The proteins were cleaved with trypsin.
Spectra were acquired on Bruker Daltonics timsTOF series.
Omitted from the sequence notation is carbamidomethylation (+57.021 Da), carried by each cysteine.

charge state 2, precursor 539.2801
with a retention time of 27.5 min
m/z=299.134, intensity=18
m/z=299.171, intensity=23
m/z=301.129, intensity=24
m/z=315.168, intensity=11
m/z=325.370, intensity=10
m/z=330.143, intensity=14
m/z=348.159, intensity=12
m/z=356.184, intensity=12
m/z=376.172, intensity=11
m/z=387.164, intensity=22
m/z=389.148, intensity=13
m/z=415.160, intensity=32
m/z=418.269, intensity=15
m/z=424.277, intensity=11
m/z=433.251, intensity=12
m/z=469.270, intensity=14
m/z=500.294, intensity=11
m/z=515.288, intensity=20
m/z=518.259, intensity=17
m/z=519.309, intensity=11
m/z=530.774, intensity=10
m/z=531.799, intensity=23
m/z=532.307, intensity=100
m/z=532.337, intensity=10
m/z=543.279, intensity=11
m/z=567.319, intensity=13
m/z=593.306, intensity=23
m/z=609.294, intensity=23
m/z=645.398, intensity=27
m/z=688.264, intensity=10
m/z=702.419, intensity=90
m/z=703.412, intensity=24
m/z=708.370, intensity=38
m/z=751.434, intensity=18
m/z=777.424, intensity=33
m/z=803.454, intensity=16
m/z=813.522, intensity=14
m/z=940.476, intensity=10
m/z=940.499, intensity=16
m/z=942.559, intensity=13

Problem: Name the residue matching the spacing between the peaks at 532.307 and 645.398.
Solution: The gap amounts to 113.091; the matching residue is leucine or isoleucine (L/I) at residue mass 113.084.

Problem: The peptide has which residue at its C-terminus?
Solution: Lysine, symbol K.

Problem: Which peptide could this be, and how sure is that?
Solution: (-17.03)-QYTGINAISK
Confidence: confident

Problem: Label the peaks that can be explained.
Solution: int INA = 299.171, a3 = 348.159, b4-H2O = 415.160, y4 = 418.269, y5-NH3 = 515.288, prec-NH3(2+) = 530.774, y5 = 532.307, y6 = 645.398, y7 = 702.419

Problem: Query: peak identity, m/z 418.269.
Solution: The m/z 418.269 peak is y4, meaning the last 4 residues (AISK), charge 1+.

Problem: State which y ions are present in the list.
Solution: y4, y5, y6 and y7.

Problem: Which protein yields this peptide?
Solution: Actin-related protein 3 (ACTR3, P61158, Homo sapiens), residues 255 to 264 (not unique: other genes encoding it, 13).